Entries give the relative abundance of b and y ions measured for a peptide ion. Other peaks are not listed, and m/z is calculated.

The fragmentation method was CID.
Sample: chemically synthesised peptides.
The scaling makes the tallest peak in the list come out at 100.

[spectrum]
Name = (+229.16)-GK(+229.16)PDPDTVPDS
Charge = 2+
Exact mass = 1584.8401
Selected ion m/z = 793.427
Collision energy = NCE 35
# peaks
moz=318.130 height=12 ann=y3 | moz=417.198 height=1 ann=y4 | moz=534.808 height=45 ann=b6++ | moz=585.332 height=29 ann=b7++ | moz=633.273 height=1 ann=y6
moz=634.866 height=100 ann=b8++ | moz=644.450 height=9 ann=b2 | moz=650.335 height=2 ann=y10++ | moz=683.393 height=5 ann=b9++ | moz=730.325 height=34 ann=y7
moz=741.502 height=67 ann=b3 | moz=856.529 height=85 ann=b4 | moz=942.405 height=2 ann=y9 | moz=1068.609 height=5 ann=b6 | moz=1169.657 height=2 ann=b7
moz=1268.725 height=19 ann=b8

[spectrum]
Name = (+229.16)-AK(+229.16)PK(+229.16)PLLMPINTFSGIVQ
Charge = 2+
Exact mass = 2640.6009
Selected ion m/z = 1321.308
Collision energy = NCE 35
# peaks
moz=658.465 height=7 ann=b2 | moz=755.518 height=2 ann=b3 | moz=889.091 height=13 ann=b10++ | moz=944.052 height=1 ann=y15++ | moz=946.112 height=7 ann=b11++
moz=978.525 height=3 ann=y9 | moz=992.579 height=13 ann=y16++ | moz=996.636 height=7 ann=b12++ | moz=1070.170 height=17 ann=b13++ | moz=1075.578 height=5 ann=y10
moz=1112.776 height=11 ann=b4 | moz=1113.686 height=22 ann=b14++ | moz=1142.197 height=42 ann=b15++ | moz=1171.208 height=5 ann=y17++ | moz=1198.739 height=73 ann=b16++
moz=1206.619 height=4 ann=y11 | moz=1248.273 height=100 ann=b17++ | moz=1435.997 height=9 ann=b7 | moz=1529.840 height=6 ann=y14 | moz=1567.037 height=31 ann=b8
moz=1777.174 height=7 ann=b10 | moz=1984.150 height=5 ann=y16 | moz=1992.265 height=2 ann=b12

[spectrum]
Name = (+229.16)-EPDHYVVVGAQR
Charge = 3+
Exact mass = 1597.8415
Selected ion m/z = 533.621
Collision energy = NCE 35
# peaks
moz=175.119 height=2 ann=y1 | moz=354.679 height=59 ann=b4++ | moz=359.213 height=3 ann=b1 | moz=374.215 height=5 ann=y3 | moz=431.236 height=32 ann=y4
moz=436.211 height=100 ann=b5++ | moz=446.256 height=2 ann=y8++ | moz=456.266 height=1 ann=b2 | moz=485.745 height=94 ann=b6++ | moz=514.785 height=33 ann=y9++
moz=571.292 height=16 ann=b3 | moz=572.299 height=3 ann=y10++ | moz=584.814 height=15 ann=b8++ | moz=613.324 height=4 ann=b9++ | moz=620.825 height=4 ann=y11++
moz=629.373 height=60 ann=y6 | moz=648.843 height=2 ann=b10++ | moz=708.351 height=20 ann=b4 | moz=712.872 height=3 ann=b11++ | moz=728.441 height=46 ann=y7
moz=871.415 height=1 ann=b5 | moz=891.505 height=9 ann=y8 | moz=970.483 height=1 ann=b6